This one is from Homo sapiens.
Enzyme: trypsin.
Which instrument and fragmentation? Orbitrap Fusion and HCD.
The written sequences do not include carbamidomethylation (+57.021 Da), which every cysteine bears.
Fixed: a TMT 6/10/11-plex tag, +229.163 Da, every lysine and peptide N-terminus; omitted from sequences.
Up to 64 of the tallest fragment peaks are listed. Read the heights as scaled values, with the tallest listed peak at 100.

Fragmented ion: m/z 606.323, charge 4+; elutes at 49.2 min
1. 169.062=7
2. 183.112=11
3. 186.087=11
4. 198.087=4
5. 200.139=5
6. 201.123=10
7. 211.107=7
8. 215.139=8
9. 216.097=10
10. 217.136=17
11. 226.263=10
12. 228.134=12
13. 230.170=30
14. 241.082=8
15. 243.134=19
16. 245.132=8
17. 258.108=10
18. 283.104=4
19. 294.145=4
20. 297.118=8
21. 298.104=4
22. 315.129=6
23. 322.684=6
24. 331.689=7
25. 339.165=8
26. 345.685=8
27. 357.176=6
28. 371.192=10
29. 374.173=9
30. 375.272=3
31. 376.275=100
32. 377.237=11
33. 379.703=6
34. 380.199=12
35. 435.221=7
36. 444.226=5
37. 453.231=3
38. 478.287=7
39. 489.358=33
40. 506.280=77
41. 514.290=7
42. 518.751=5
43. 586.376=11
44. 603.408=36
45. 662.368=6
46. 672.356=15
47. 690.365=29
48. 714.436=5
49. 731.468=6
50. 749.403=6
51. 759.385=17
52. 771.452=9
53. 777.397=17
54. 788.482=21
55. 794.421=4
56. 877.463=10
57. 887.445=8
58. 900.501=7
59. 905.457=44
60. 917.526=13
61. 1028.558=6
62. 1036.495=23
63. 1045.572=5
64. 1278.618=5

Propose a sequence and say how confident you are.
FEPSSQMIEVQEGQNLK
Match confidence: 0.99

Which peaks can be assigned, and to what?
376.275 = y1, 489.358 = y2, 603.408 = y3, 731.468 = y4, 788.482 = y5, 917.526 = y6, 1045.572 = y7, 377.237 = b1, 506.280 = b2, 690.365 = b4, 777.397 = b5, 905.457 = b6, 1036.495 = b7, 1278.618 = b9, 586.376 = y3-NH3, 714.436 = y4-NH3, 771.452 = y5-NH3, 900.501 = y6-NH3, 1028.558 = y7-NH3, 514.290 = y7-H2O++, 672.356 = b4-H2O, 759.385 = b5-H2O, 887.445 = b6-H2O, 478.287 = a2, 662.368 = a4, 749.403 = a5, 877.463 = a6, 186.087 = int GQ, 198.087 = int SQ-H2O, 200.139 = int VQ-CO, 215.139 = int IE-CO, 216.097 = int SQ, 217.136 = int MI-CO, 228.134 = int VQ, 243.134 = int IE, 245.132 = int MI, 258.108 = int QE, 297.118 = int QEG-H2O, 315.129 = int QEG, 339.165 = int EVQ-H2O, 357.176 = int EVQ, 374.173 = int MIE, 230.170 = cleaved tag

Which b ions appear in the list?
b1, b2, b4, b5, b6, b7 and b9.

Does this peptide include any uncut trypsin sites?
None present.

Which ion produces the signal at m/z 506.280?
m/z 506.280 is b2: the first 2 residues (FE), charge 1+.

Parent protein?
BOS complex subunit NOMO1 (NOMO1, Q15155), residues 935 to 951 (other genes whose proteins hold it: 2).